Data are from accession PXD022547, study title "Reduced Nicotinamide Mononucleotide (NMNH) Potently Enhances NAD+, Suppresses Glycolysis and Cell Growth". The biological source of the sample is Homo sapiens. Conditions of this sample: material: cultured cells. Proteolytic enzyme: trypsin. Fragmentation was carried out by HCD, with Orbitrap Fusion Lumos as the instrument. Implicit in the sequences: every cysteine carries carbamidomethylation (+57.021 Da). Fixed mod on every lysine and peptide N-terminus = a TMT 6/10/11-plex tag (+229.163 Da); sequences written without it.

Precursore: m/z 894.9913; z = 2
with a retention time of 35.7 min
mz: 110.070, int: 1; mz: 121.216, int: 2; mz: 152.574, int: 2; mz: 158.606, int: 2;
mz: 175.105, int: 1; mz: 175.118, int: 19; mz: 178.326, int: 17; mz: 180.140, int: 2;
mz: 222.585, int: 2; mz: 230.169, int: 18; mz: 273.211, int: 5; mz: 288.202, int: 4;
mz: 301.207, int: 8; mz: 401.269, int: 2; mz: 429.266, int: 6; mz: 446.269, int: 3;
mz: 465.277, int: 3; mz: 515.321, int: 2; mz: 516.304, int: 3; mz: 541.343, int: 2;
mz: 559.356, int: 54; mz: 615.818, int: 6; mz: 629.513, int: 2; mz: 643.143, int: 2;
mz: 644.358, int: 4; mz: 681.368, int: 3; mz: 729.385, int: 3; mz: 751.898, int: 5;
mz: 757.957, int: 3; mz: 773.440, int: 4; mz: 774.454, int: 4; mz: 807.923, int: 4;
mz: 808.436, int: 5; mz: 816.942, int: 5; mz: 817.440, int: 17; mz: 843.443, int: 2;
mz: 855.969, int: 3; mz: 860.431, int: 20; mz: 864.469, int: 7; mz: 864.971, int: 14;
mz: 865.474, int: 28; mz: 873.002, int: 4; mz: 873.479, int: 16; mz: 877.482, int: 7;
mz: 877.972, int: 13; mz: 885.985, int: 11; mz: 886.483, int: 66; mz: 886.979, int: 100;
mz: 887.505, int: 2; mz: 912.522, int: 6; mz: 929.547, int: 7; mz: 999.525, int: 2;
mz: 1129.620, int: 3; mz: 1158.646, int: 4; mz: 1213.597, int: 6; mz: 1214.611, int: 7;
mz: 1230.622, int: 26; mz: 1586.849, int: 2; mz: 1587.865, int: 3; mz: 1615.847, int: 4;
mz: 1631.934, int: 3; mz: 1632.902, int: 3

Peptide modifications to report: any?
No, there is none to report.

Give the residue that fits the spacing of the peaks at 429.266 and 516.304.
The interval measures 87.038 and matches serine (S), residue mass 87.032.

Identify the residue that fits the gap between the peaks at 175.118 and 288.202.
It works out to 113.084, which fits leucine or isoleucine (L/I) (residue mass 113.084).

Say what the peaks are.
175.118	y1 +R
288.202	y2 +L
446.269	y4 +GT
559.356	y5 +L
773.440	y7 +VD
929.547	y8 +R
465.277	y8++
301.207	b1 +A
429.266	b2 +Q
516.304	b3 +S
644.358	b4 +Q
860.431	b6 +TD
1230.622	b9 +RVD
615.818	b9++
807.923	b13++
541.343	y5-H2O
912.522	y8-NH3
1213.597	b9-NH3
273.211	a1
401.269	a2
885.985	parent-H2O++
886.483	parent-NH3++
230.169	intact tag
886.979	parent-NH3++ isotope
1214.611	b9-NH3 isotope

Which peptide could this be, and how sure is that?
#1 AQSQTDRVDLGTLR (almost certain, 99%)

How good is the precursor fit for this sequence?
Expected m/z 894.9919; deviation -0.7 ppm.